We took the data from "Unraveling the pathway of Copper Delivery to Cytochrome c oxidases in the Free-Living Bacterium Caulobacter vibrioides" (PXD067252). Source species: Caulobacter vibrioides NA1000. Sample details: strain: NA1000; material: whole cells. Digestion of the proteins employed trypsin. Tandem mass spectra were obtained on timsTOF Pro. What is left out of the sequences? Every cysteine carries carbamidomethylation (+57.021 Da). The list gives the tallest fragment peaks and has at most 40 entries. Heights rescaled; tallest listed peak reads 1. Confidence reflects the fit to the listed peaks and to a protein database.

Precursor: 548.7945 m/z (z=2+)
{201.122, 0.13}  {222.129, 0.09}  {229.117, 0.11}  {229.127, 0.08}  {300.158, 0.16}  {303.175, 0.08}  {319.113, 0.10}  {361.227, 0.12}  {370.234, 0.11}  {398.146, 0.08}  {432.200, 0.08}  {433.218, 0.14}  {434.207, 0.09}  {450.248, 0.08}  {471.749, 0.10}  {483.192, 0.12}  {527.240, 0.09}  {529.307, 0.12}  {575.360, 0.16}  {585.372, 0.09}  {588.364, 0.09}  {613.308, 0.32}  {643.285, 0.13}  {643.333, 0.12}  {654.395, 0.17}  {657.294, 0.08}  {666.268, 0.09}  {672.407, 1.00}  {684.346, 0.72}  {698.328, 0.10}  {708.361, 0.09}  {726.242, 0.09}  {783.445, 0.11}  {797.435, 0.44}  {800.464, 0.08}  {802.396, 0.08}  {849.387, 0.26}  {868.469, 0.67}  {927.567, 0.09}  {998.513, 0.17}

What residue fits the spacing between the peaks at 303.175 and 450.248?
They sit 147.073 apart, and that matches phenylalanine (F) (residue mass 147.068).

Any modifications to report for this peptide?
None.

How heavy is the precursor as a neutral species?
Computed: 1095.574 Da. Method: (m/z − 1.00728) × 2.

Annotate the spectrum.
* 303.18 = y2 +QR
* 450.25 = y3 +F
* 613.31 = y4 +Y
* 684.35 = y5 +A
* 797.44 = y6 +L
* 868.47 = y7 +A
* 229.12 = b2 +DL
* 300.16 = b3 +A
* 433.22 = y3-NH3
* 201.12 = a2

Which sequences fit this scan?
DLALAYFQR (almost certain, 99%)

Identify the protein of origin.
Adenine deaminase (CCNA_03284, B8H3Z4), residues 86 to 94.

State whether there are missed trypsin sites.
No, none.

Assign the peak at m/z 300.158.
Ion b3 is the peak at m/z 300.158: the first 3 residues (DLA), charge 1+.